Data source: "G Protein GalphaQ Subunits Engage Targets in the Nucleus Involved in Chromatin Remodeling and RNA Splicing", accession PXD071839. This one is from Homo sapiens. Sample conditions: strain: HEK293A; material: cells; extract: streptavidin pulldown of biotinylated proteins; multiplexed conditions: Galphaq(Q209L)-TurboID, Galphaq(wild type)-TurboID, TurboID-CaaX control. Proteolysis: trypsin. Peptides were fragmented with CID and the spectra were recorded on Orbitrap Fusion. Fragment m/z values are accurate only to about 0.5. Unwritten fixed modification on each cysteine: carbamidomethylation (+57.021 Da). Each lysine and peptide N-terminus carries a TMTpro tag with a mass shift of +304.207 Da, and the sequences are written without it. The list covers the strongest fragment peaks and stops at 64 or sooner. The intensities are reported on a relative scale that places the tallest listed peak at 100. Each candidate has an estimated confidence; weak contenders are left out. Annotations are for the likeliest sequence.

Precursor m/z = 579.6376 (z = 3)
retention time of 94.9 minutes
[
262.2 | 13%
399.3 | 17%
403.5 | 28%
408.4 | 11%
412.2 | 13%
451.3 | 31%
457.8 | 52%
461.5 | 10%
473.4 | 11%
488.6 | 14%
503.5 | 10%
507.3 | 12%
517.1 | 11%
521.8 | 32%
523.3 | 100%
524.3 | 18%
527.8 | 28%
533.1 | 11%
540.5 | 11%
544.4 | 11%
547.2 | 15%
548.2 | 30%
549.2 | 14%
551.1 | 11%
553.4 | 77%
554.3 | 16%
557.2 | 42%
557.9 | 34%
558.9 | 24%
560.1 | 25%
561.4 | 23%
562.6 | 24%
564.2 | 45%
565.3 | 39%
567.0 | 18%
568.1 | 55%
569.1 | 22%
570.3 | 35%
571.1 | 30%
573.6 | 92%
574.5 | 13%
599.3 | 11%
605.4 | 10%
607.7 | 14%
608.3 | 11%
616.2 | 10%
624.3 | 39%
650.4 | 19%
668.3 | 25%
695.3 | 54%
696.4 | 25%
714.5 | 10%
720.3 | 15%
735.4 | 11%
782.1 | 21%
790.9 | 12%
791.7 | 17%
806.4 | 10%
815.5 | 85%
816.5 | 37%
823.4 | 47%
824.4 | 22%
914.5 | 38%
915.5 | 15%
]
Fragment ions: y4 523.3, y4^2 262.2, y5 624.3, y6 695.3, y7 823.4, y7^2 412.2, b3 668.3, b4 815.5, b5 914.5, b6^2 521.8, b7^2 557.2, b11^2 782.1, b3-H2O 650.4, a2 553.4, precursor-H2O^3 573.6, y4 13C 524.3, y6 13C 696.4, b4 13C 816.5, y7 13C 824.4, b5 13C 915.5
Putative peptide: EFSFVQATPHNR [99%]
Formula: C72[13C]7H118N20[15N]2O22; Calculated mass: 1735.8967 Da; Precursor error: -3.3 ppm; Bond coverage: 7 of 11; Protein match: Centriolar satellite-associated tubulin polyglutamylase complex regulator 1 (CSTPP1, Q9H6J7); Position in protein: 64-75